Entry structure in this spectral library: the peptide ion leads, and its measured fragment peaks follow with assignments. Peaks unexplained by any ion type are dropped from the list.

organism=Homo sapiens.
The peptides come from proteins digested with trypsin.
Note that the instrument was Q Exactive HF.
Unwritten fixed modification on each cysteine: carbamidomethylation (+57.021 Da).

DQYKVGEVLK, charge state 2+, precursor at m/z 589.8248
84.081 27 immonium K-17
86.097 33 immonium L/I
88.040 9 a1
129.102 71 y1-18
130.086 34 y1-17
136.076 18 immonium Y
147.113 73 y1
216.097 7 a2
226.082 13 b2-18
227.066 23 b2-17
242.187 4 y2-18
244.093 100 b2
260.197 33 y2
286.140 12 internal-VGE
292.165 21 internal-YK
359.263 15 y3
385.207 8 internal-VGEV
399.223 4 internal-GEVL
407.158 16 b3
523.304 7 y9-18(2+)
523.799 17 y9-17(2+)
532.309 6 y9(2+)
545.330 41 y5
581.311 9 p-17(2+)
616.309 4 b5-18
626.390 13 y6-18
634.317 13 b5
644.399 64 y6
772.491 45 y7
820.388 18 b7
919.448 17 b8
935.554 55 y8
Assignment confidence: 99%